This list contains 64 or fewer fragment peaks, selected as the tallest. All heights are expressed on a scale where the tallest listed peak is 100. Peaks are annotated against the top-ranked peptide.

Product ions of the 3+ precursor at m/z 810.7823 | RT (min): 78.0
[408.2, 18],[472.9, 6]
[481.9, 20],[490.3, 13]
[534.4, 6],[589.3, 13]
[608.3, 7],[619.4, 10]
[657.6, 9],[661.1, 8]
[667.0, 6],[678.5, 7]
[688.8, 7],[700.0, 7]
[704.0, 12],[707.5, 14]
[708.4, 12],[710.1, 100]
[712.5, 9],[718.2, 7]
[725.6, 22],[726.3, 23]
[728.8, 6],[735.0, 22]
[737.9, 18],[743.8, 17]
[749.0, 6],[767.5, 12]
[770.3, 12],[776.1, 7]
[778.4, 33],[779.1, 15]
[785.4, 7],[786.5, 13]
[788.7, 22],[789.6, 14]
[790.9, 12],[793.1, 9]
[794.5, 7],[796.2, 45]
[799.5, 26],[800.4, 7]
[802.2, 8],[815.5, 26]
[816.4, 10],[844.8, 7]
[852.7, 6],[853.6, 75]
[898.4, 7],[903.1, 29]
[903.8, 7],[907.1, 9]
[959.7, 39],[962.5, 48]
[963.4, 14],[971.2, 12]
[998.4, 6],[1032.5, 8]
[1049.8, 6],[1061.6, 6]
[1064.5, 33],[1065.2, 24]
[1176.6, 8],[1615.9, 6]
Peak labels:
490.3	y2 +NK[TMT6plex]
589.3	y3 +V
815.5	y5 +PE
408.2	y5++
962.5	y6 +M[Oxidation]
481.9	y6++
1061.6	y7 +V
1176.6	y8 +D
767.5	y9++ +K[TMT6plex]
796.2	y10++ +G
853.6	y11++ +D
903.1	y12++ +V
959.7	y13++ +L
1064.5	y15++ +PI
710.1	y15+++
743.8	y16+++ +T
735.0	b12++
1615.9	b13 +M[Oxidation]
971.2	b16++ +PEV
608.3	b6-H2O
799.5	b13-H2O++
726.3	b12-NH3++ or b12-H2O++
816.4	y5 13C
963.4	y6 13C
Sequence: SNTPILVDGK[TMT6plex]DVM[Oxidation]PEVNK[TMT6plex]
Confidence in the match: 99%
Modifications: a TMT 6/10/11-plex tag on K10, oxidation on M13 and a TMT 6/10/11-plex tag on K18
Molecular formula: C100[13C]8H182N24[15N]2O34S
Theoretical neutral mass: 2429.3242 Da
Cleavages seen: 13 of 17
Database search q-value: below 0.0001
Protein match: Glucose-6-phosphate isomerase (GPI, P06744)
Protein's organism: Homo sapiens
Stretches of unproven order: S1-N2, P4-I5, P14-E15, N17-K18

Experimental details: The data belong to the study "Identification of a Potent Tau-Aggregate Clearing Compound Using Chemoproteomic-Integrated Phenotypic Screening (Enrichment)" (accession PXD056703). The sample was sourced from Homo sapiens. Cleavage enzyme: trypsin. Spectra were recorded on Orbitrap Fusion Lumos using CID fragmentation. Expect fragment mass errors of up to 0.5 m/z.